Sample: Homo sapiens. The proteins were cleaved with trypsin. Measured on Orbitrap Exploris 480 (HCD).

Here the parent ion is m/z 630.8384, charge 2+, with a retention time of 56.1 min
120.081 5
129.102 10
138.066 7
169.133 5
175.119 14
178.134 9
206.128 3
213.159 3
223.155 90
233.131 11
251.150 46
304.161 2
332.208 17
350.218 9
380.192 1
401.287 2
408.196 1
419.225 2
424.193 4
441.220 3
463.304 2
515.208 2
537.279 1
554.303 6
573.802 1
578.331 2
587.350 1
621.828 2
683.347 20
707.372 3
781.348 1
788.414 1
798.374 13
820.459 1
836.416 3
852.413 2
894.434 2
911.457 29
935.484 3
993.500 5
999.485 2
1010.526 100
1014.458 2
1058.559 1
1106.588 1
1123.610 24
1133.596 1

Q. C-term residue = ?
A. The residue is arginine (R).

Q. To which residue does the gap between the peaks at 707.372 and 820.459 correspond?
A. The gap amounts to 113.087; the matching residue is leucine or isoleucine (L/I) at residue mass 113.084.

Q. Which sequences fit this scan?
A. HIVLDEIHER 99%

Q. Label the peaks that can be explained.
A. 175.12 y1; 213.16 internal-IV; 223.16 a2; 251.15 b2; 304.16 y2; 332.21 b3-H2O; 350.22 b3; 380.19 internal-EIH; 424.19 y3-NH3; 441.22 y3; 463.30 b4; 537.28 y4-NH3; 554.30 y4; 578.33 b5; 621.83 precursor-H2O^2+; 683.35 y5; 707.37 b6; 781.35 y6-NH3; 798.37 y6; 820.46 b7; 894.43 y7-NH3; 911.46 y7; 993.50 y8-NH3; 1010.53 y8; 1106.59 y9-NH3; 1123.61 y9

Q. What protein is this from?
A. ATP-dependent DNA/RNA helicase DHX36 (DHX36, Q9H2U1), residues 330 to 339.

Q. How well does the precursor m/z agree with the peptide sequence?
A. Since the calculated m/z is 630.8384, the error works out to 0.0 ppm.

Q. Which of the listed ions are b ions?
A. b2, b3, b4, b5, b6 and b7.

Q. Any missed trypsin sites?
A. No site was missed.